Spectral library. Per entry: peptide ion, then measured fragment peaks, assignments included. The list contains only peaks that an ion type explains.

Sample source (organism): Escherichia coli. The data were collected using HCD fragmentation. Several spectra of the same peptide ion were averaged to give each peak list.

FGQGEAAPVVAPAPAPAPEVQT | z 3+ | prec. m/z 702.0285
[101.07, 52] (immonium Q)
[120.07, 26] (y1)
[120.08, 49] (immonium F)
[230.11, 99] (y2-H2O)
[231.10, 73] (y2-NH3)
[248.12, 52] (y2)
[266.15, 47] (internal-PAP)
[296.20, 17] (internal-PVV)
[326.17, 87] (internal-PEV)
[329.18, 14] (y3-H2O)
[333.16, 13] (b3)
[347.20, 10] (y3)
[395.19, 55] (internal-PAPE)
[454.23, 55] (internal-PEVQ)
[494.26, 41] (internal-PAPEV)
[555.28, 14] (y5-H2O)
[563.28, 47] (internal-PAPAPE)
[573.29, 60] (y5)
[622.32, 31] (internal-PAPEVQ)
[643.28, 32] (b7-H2O)
[661.30, 78] (b7)
[723.37, 26] (y7-H2O)
[741.38, 27] (y7)
[857.42, 100] (b9)
[909.46, 13] (y9)
[956.48, 41] (b10)
[1027.52, 40] (b11)
Probability: 0.99

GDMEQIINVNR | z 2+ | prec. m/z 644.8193
[101.07, 17] (immonium Q)
[102.06, 15] (immonium E)
[104.05, 100] (immonium M)
[175.12, 31] (y1)
[272.14, 9] (y2-NH3)
[286.09, 9] (b3-H2O)
[289.16, 21] (y2)
[304.10, 17] (b3)
[388.23, 14] (y3)
[389.15, 14] (internal-MEQ)
[433.14, 11] (b4)
[502.27, 61] (y4)
[615.36, 99] (y5)
[728.44, 63] (y6)
[839.47, 12] (y7-NH3)
[856.50, 51] (y7)
[985.54, 17] (y8)
Probability: 0.99